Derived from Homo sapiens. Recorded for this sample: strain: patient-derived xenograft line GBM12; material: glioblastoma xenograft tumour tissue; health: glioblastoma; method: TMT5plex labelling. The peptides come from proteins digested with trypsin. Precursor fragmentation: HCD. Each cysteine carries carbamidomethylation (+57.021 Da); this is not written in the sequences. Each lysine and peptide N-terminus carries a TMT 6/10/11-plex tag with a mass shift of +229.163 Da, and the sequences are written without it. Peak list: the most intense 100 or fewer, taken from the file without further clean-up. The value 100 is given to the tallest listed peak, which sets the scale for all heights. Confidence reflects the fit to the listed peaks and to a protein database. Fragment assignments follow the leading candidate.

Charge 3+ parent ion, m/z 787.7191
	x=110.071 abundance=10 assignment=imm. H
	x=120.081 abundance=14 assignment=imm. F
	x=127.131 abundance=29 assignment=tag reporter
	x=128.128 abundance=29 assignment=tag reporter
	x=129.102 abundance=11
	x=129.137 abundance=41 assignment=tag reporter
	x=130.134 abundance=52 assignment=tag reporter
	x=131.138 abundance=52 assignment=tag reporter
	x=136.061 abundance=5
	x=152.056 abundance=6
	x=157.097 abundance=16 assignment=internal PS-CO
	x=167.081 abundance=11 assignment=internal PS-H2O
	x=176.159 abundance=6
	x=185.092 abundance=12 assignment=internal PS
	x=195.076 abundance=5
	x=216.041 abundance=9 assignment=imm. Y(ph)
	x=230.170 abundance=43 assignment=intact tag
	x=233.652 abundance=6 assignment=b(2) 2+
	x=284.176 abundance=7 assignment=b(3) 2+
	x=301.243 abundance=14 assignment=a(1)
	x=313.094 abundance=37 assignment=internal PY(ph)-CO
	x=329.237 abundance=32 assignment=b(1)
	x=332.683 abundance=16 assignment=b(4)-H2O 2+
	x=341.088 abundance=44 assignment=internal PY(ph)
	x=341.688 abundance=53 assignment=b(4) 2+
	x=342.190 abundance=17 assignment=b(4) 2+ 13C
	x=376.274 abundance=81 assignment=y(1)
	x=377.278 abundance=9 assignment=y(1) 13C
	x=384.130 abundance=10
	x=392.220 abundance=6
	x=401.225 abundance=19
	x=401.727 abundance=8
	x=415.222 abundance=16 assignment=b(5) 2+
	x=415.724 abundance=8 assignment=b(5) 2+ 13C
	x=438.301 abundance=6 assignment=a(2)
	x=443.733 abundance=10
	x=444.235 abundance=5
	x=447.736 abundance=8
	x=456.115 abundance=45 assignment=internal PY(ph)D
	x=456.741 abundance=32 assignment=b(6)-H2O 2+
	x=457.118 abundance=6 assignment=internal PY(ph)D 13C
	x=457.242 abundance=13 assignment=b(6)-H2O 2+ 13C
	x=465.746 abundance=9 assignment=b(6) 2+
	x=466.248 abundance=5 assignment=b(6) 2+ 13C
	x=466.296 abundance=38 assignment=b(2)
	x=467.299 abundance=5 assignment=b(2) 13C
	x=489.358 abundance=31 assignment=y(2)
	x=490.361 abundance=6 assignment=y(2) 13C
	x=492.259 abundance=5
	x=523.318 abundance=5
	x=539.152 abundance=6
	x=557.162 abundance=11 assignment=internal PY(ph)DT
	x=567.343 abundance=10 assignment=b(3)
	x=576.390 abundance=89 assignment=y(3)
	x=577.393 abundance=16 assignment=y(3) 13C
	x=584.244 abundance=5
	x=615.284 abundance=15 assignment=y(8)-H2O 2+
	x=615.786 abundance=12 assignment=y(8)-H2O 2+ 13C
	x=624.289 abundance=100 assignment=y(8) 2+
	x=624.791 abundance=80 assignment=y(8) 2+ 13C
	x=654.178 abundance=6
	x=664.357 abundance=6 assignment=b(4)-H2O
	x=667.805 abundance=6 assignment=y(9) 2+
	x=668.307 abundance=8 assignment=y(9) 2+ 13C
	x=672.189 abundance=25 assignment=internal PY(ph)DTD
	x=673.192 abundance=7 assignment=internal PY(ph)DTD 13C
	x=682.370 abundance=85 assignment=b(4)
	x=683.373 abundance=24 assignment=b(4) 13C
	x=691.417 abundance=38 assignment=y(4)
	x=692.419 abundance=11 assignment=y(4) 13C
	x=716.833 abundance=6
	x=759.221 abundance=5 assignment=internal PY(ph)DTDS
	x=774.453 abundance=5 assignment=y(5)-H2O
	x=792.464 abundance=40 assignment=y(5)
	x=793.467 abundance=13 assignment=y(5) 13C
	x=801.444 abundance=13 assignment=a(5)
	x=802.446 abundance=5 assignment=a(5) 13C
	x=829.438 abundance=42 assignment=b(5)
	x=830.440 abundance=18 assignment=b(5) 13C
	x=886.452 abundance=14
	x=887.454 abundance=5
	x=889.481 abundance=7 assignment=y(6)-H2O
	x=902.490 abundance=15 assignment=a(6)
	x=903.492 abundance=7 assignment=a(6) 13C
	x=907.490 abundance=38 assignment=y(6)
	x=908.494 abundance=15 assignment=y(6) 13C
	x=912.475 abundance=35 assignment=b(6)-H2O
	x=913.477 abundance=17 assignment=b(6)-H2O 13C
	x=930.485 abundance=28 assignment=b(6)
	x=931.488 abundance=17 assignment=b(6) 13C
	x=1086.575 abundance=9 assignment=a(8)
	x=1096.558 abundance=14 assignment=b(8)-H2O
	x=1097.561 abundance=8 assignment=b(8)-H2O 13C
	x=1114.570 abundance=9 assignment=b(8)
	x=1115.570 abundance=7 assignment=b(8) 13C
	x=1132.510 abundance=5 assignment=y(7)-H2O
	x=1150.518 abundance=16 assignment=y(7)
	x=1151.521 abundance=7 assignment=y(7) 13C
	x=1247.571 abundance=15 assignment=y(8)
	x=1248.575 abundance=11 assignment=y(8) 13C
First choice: VHTDFTPSPY(ph)DTDSLK (confidence 0.99)
Modified residues: phosphorylation on Y10; Monoisotopic mass: 2360.1343 Da; Precursor error: +0.5 ppm; Bonds covered: 15 of 15; Neutral mass: 2360.135 Da; Order not fixed by the main ion series: none